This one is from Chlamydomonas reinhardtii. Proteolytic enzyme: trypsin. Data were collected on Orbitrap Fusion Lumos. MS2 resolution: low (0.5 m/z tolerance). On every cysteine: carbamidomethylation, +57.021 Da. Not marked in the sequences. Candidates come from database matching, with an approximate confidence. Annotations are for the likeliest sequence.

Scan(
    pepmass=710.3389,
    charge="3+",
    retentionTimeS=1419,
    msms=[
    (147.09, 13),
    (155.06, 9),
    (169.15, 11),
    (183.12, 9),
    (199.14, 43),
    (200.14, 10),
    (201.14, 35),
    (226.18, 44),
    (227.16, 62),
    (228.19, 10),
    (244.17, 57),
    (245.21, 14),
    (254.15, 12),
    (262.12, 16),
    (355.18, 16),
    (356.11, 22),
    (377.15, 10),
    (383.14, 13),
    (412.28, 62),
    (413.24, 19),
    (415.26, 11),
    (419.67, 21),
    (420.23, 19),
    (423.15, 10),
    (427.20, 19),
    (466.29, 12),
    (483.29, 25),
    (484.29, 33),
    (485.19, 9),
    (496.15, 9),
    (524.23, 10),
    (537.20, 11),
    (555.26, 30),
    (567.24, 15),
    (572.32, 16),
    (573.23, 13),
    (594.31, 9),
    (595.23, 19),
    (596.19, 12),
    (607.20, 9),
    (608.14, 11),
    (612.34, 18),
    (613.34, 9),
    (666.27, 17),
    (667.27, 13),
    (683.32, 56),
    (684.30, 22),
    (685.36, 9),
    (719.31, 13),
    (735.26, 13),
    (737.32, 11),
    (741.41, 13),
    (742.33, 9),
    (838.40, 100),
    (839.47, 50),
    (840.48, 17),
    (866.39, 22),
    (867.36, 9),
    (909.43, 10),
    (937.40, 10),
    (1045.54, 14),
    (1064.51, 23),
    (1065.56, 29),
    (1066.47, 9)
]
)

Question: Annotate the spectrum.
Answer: 147.09 [y1]; 244.17 [y2]; 412.28 [y4]; 483.29 [y5]; 612.34 [y6]; 741.41 [y7]; 838.40 [y8]; 484.29 [y9 2+]; 1064.51 [y10]; 183.12 [b2]; 254.15 [b3]; 383.14 [b4]; 737.32 [b7]; 866.39 [b8]; 937.40 [b9]; 1065.56 [b10]; 227.16 [y2-NH3]; 466.29 [y5-NH3]; 594.31 [y6-H2O]; 719.31 [b7-H2O]; 155.06 [a2]; 355.18 [a4]; 909.43 [a9]; 226.18 [y2-H2O or a3]; 413.24 [y4 M+1]; 613.34 [y6 M+1]; 839.47 [y8 M+1]; 867.36 [b8 M+1]; 1066.47 [b10 M+1]

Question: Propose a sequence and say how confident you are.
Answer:
  (pyro)-QAAEPKEEAQPEPEEAPAPK	0.99

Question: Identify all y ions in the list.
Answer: y1, y2, y4, y5, y6, y7, y8, y9 and y10.

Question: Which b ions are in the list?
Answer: b2, b3, b4, b7, b8, b9 and b10.

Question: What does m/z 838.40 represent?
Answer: The peak at m/z 838.40 is assigned to y8, which represents the last 8 residues (PEEAPAPK), charge 1+.

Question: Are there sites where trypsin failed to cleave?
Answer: n = 1; after K6.